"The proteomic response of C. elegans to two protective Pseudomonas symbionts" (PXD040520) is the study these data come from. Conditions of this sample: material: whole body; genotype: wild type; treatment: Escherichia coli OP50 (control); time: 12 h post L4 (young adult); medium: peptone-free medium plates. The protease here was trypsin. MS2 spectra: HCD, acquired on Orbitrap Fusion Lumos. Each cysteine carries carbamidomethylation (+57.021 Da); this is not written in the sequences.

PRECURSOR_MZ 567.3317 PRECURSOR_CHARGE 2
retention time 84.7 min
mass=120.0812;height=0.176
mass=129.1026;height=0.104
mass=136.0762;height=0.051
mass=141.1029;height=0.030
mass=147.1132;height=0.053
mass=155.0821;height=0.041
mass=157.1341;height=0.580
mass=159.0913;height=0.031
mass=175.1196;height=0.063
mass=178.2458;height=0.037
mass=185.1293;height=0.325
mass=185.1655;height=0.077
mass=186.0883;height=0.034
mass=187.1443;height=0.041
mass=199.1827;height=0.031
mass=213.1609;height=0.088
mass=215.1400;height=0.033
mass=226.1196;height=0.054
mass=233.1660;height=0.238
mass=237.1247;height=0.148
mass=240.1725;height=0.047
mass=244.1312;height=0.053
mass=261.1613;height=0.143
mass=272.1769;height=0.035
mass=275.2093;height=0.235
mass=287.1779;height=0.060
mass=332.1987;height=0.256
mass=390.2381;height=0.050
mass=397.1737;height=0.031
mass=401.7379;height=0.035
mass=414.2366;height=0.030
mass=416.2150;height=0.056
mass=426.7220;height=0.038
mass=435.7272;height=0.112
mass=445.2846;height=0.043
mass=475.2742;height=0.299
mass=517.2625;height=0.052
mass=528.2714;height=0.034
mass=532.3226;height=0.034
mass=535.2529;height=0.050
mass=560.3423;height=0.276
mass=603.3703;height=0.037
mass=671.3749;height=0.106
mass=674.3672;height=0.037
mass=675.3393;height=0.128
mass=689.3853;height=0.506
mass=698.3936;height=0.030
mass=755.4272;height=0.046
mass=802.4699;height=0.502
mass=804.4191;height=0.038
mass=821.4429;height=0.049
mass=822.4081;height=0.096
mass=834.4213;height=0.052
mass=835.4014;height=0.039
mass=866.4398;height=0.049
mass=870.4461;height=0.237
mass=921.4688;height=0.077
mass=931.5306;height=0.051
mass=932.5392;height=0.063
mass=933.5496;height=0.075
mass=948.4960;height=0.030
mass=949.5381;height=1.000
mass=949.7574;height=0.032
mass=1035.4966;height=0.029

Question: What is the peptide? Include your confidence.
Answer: AIFLEGLDKK
Conf.: confident, 99%
Alternative assignments: none

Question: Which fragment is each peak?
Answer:
147.1132,y1
275.2093,y2
390.2381,y3
560.3423,y5
689.3853,y6
802.4699,y7
401.7379,y7^2
949.5381,y8
475.2742,y8^2
185.1293,b2
332.1987,b3
445.2846,b4
129.1026,y1-H2O
671.3749,y6-H2O
931.5306,y8-H2O
157.1341,a2
233.1660,internal IF-CO
244.1312,internal DK
261.1613,internal IF
414.2366,internal GLDK
120.0812,imm F